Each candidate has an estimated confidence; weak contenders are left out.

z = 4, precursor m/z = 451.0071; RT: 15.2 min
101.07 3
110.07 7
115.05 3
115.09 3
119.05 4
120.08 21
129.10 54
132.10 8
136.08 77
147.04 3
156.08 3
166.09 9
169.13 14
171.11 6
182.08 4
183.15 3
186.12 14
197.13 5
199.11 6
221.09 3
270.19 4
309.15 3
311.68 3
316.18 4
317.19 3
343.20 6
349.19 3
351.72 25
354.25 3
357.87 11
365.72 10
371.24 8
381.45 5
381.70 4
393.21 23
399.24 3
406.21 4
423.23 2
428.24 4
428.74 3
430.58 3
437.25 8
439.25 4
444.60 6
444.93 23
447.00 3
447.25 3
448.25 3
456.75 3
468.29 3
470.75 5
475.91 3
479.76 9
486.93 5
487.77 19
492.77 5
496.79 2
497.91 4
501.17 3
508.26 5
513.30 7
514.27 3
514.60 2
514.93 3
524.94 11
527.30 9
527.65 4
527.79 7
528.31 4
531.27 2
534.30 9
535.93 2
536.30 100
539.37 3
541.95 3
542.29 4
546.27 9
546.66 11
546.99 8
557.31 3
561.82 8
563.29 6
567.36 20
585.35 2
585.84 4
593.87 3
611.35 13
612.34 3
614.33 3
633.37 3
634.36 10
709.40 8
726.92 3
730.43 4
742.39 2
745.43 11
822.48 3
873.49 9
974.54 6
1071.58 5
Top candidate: YGKGKPVPTQGSRKGGAL [confident, 99%]
Modified residues: none
Theoretical neutral mass: 1800.0006 Da
Precursor error: -0.7 ppm
Share of listed intensity explained: 48%
Bond coverage: 11 of 17
Protein match: 2',3'-cyclic-nucleotide 3'-phosphodiesterase (CNP, P09543)
Taxon: Homo sapiens
Precursor neutral mass: 1799.999 Da
Order not shown by the fragments: Y1-G2, S12-A17
Peak labels: imm. Q = 101.07, int GG = 115.05, y1 = 132.10, imm. Y = 136.08, int PV-28 = 169.13, int PT-28 = 171.11, int GK = 186.12, int PV = 197.13, int PT = 199.11, b2 = 221.09, b6(2+) = 316.18, b3 = 349.19, y11(3+) = 357.87, b7(2+) = 365.72, int GKGK = 371.24, b4 = 406.21, y5-17 = 428.24, y9-17(2+) = 428.74, y9(2+) = 437.25, y10(2+) = 487.77, y11-18(2+) = 527.30, y11-17(2+) = 527.79, b5 = 534.30, y11(2+) = 536.30, b11(2+) = 557.31, y12(2+) = 585.84, b6-17 = 614.33, y13(2+) = 634.36, y15(2+) = 726.92, b7 = 730.43, y8 = 745.43, y9 = 873.49, y10 = 974.54, y11 = 1071.58

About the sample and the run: The sample was obtained from Homo sapiens. Conditions of this sample: material: prefrontal cortex, sarkosyl-insoluble filament extract; clinical group: FTLD-TDP type C; extract: sarkosyl-insoluble, chymotrypsin digest; fraction: 3. Digest: chymotrypsin. Setup: Q Exactive Plus, HCD.